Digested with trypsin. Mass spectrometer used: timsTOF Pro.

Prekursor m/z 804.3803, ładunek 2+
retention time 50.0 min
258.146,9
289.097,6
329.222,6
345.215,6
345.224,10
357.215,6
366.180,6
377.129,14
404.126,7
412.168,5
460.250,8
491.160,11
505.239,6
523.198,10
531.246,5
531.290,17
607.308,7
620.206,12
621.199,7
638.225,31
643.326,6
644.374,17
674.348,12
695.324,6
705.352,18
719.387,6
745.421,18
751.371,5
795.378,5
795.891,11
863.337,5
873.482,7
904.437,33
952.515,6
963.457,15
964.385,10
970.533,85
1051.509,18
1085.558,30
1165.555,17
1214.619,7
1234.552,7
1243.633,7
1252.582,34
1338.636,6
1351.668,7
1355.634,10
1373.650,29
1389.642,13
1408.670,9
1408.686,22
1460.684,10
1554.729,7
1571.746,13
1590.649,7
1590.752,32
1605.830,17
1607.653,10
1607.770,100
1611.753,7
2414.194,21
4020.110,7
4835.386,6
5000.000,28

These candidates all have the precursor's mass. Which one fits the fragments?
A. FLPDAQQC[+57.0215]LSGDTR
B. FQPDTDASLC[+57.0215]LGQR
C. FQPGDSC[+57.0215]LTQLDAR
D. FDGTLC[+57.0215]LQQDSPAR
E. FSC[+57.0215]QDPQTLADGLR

Best fit: E

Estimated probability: 0.99
Identified fragments: [(345.224, "y3"), (460.250, "y4"), (531.290, "y5"), (644.374, "y6"), (745.421, "y7"), (873.482, "y8"), (970.533, "y9"), (1085.558, "y10"), (607.308, "y11^2"), (1373.650, "y12"), (1460.684, "y13"), (523.198, "b4"), (638.225, "b5"), (863.337, "b7"), (964.385, "b8"), (952.515, "y9-18"), (1355.634, "y12-18"), (377.129, "b3-18"), (621.199, "b5-17"), (795.378, "prec-18^2"), (404.126, "internal C[+57.0215]QD"), (491.160, "internal SC[+57.0215]QD")]
Further peaks fit a co-eluting peptide: SIGVSNFTEEQLER [z=2] - b3 258.146, b4 357.215, y5 674.348, y7 904.437, y8 1051.509, y9 1165.555, y10 1252.582, y12 1408.670